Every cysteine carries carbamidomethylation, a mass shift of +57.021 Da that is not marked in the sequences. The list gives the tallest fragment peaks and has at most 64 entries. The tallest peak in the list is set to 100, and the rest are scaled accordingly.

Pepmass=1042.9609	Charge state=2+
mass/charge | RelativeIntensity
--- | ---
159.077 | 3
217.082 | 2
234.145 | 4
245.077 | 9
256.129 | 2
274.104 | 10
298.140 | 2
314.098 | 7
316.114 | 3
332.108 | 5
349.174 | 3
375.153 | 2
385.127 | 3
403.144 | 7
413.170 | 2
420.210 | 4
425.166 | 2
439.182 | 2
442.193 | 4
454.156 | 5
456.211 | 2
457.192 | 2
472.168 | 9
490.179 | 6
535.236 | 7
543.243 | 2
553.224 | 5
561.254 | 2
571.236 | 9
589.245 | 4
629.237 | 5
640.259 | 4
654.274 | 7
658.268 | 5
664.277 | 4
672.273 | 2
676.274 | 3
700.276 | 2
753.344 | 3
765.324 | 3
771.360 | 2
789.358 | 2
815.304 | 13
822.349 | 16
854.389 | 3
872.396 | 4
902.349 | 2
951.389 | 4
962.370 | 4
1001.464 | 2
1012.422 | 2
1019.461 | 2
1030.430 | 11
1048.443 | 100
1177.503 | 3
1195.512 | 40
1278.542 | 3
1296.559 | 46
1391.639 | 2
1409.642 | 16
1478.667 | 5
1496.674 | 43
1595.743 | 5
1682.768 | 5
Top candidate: SADESVSLTFPEGTEDADSK
Chance of being right: 99%
Mods: none
Backbone bonds with an ion: 17 of 19
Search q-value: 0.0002
Species: Sordaria macrospora
Annotation: 1048.443 (y10); 1296.559 (y12); 1496.674 (y14); 1195.512 (y11); 1409.642 (y13); 822.349 (y8); 1030.430 (y10-H2O); 274.104 (b3); 245.077 (internal DE); 472.168 (b5-H2O); 571.236 (b6-H2O); 403.144 (b4); 535.236 (y5); 314.098 (internal DES-H2O); 490.179 (b5); 1478.667 (y14-H2O); 332.108 (internal DES); 629.237 (internal PEGTED); 658.268 (b7-H2O); 1595.743 (y15); 1682.768 (y16); 664.277 (y6); 872.396 (b9-H2O); 234.145 (y2); 420.210 (y4); 589.245 (b6); 951.389 (y9); 1177.503 (y11-H2O); 676.274 (b7); 316.114 (internal ADE); 1278.542 (y12-H2O); 765.324 (y7); 159.077 (b2); 349.174 (y3); 771.360 (b8-H2O); 1391.639 (y13-H2O); 1019.461 (b10-H2O); 217.082 (internal ES); 789.358 (b8); 375.153 (a4); 561.254 (a6)

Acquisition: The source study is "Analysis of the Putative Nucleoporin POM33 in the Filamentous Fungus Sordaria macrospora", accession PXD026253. Biological source: Sordaria macrospora. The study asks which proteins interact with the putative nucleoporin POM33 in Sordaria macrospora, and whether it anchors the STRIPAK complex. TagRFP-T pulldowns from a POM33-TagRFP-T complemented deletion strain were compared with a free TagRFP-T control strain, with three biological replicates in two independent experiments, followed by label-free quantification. Conditions of this sample: material: mycelium; medium: biomalt maize medium (BMM), liquid; time: 3 days growth; extract: anti-TagRFP-T pulldown, in-gel tryptic digest. Digested with trypsin. These spectra were measured on Q Exactive HF. Where isotope peaks gave a fragment's charge, it was converted to its singly charged m/z.